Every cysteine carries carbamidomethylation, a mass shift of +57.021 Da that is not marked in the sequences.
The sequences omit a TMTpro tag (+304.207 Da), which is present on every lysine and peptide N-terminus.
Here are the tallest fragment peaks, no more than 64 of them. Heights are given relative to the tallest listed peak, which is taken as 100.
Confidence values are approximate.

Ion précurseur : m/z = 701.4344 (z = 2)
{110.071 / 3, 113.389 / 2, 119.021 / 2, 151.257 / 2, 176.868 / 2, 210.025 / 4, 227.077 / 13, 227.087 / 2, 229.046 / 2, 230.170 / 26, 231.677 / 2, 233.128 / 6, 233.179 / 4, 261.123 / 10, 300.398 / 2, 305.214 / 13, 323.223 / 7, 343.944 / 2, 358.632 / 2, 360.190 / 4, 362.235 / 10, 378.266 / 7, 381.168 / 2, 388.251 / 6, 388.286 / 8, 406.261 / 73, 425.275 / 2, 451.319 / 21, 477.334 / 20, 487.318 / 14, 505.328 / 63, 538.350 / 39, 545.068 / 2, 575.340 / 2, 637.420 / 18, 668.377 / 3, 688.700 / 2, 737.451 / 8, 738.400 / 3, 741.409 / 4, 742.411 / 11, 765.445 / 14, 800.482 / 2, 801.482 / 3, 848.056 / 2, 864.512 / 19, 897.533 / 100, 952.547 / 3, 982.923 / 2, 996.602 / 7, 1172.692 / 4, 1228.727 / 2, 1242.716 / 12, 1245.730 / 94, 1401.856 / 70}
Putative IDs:
- TVPYVSK - 0.99
PTMs: only the fixed ones
Elemental formula: C53[13C]14H110N10[15N]4O17
Monoisotopic mass: 1400.8524 Da
Intensity explained: 66%
Bond coverage: 6 of 6
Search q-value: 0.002
Measured neutral mass: 1400.854 Da
Order taken from the database: none
Assignments:
{110.071 / 3 unassigned, 113.389 / 2 unassigned, 119.021 / 2 unassigned, 151.257 / 2 unassigned, 176.868 / 2 unassigned, 210.025 / 4 unassigned, 227.077 / 13 unassigned, 227.087 / 2 unassigned, 229.046 / 2 unassigned, 230.170 / 26 unassigned, 231.677 / 2 unassigned, 233.128 / 6 internal PY-CO, 233.179 / 4 unassigned, 261.123 / 10 internal PY, 300.398 / 2 unassigned, 305.214 / 13 tag ion, 323.223 / 7 unassigned, 343.944 / 2 unassigned, 358.632 / 2 unassigned, 360.190 / 4 internal VPY, 362.235 / 10 unassigned, 378.266 / 7 a1, 381.168 / 2 unassigned, 388.251 / 6 unassigned, 388.286 / 8 unassigned, 406.261 / 73 b1, 425.275 / 2 unassigned, 451.319 / 21 y1, 477.334 / 20 a2, 487.318 / 14 b2-H2O, 505.328 / 63 b2, 538.350 / 39 y2, 545.068 / 2 unassigned, 575.340 / 2 unassigned, 637.420 / 18 y3, 668.377 / 3 unassigned, 688.700 / 2 unassigned, 737.451 / 8 a4, 738.400 / 3 unassigned, 741.409 / 4 unassigned, 742.411 / 11 unassigned, 765.445 / 14 b4, 800.482 / 2 y4, 801.482 / 3 unassigned, 848.056 / 2 unassigned, 864.512 / 19 b5, 897.533 / 100 y5, 952.547 / 3 unassigned, 982.923 / 2 unassigned, 996.602 / 7 y6, 1172.692 / 4 unassigned, 1228.727 / 2 unassigned, 1242.716 / 12 unassigned, 1245.730 / 94 unassigned, 1401.856 / 70 parent}

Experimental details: Digestion was done with trypsin. Note that the instrument was Orbitrap Exploris 480. Processing: isotope clusters collapsed and converted to charge 1; other peaks left as measured.